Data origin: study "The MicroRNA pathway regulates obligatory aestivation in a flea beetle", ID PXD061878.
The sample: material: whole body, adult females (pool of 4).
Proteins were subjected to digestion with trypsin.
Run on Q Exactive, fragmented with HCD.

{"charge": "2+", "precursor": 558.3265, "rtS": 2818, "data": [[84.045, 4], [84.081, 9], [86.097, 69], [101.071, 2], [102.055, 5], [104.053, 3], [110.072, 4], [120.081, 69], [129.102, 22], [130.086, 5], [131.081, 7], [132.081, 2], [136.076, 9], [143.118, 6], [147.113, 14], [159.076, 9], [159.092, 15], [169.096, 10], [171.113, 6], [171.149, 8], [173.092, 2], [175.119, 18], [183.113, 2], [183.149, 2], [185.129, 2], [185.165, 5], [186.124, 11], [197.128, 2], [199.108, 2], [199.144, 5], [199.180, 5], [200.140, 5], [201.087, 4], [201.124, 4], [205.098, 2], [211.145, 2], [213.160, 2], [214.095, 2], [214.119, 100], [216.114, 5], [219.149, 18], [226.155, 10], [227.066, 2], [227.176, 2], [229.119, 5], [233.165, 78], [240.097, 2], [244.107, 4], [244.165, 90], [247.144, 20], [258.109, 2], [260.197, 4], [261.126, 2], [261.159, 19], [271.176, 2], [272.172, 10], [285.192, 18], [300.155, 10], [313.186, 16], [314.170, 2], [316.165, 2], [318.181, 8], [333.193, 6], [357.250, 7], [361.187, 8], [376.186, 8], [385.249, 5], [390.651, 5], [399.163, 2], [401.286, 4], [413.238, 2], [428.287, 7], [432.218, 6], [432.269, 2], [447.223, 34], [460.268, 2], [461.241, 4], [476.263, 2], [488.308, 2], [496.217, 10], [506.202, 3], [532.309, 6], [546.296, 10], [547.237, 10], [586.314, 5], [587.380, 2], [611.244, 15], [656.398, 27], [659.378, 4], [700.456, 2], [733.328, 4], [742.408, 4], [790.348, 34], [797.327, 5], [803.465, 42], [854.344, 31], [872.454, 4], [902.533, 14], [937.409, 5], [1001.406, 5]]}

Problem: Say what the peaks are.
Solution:
ion	m/z
y1	147.113
y2	244.165
y3	357.250
y4	428.287
y6	656.398
y7	803.465
y8	902.533
b3	214.119
b4	313.186
y1-H2O	129.102
y1-NH3	130.086
y2-H2O	226.155
a3	186.124
a4	285.192
internal-VV-CO	171.149
internal-EA-CO	173.092
internal-IP-CO	183.149
internal-AI	185.129
internal-VV	199.144
internal-EA	201.087
internal-VE-CO	201.124
internal-IP	211.145
internal-VF-CO	219.149
internal-VE	229.119
internal-VF	247.144
internal-VEA	300.155
internal-EAI	314.170
internal-FVE	376.186
internal-VEAI	413.238
internal-FVEA	447.223
Imm-E-H2O	84.045
Imm-K-NH3	84.081
Imm-L/I	86.097
Imm-E	102.055
Imm-F	120.081

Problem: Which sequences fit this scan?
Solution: GGVVFVEAIPK
Estimated probability: 99%

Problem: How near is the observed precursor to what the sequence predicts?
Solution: -0.2 ppm, based on a calculated m/z of 558.3266.